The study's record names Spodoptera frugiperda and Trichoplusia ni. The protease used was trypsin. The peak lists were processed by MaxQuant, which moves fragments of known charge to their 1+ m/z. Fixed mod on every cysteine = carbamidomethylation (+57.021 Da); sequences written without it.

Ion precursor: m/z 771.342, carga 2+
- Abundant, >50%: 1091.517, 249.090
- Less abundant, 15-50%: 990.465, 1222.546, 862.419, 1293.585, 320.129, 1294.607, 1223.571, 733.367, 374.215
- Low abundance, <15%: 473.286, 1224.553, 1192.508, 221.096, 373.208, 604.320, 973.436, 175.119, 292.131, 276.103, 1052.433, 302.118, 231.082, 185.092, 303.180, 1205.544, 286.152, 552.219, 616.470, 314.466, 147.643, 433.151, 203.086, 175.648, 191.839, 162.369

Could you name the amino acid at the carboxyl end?
It is arginine (R).

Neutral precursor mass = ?
The neutral mass is 1540.669 Da, from (m/z − 1.00728) × 2.

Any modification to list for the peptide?
Affirmative: oxidation on M1.

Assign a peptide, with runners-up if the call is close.
1. M(ox)TAMTQEEMVAGAR	99%

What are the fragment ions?
ion	m/z
y1	175.119
b2-CH4SO	185.092
int AM	203.086
a2	221.096
b2-H2O	231.082
b2	249.090
y3-NH3	286.152
a3	292.131
b3-H2O	302.118
y3	303.180
b3	320.129
y4	374.215
b4-H2O	433.151
y5	473.286
b5	552.219
y6	604.320
y7	733.367
y8	862.419
y9-NH3	973.436
y9	990.465
y10	1091.517
y11-NH3	1205.544
y11	1222.546
y12	1293.585

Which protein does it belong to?
Kinesin light chain (LOC118267466, A0A9R0DNA2, Spodoptera frugiperda), residues 19 to 32; the same sequence is also encoded elsewhere (other genes: 3).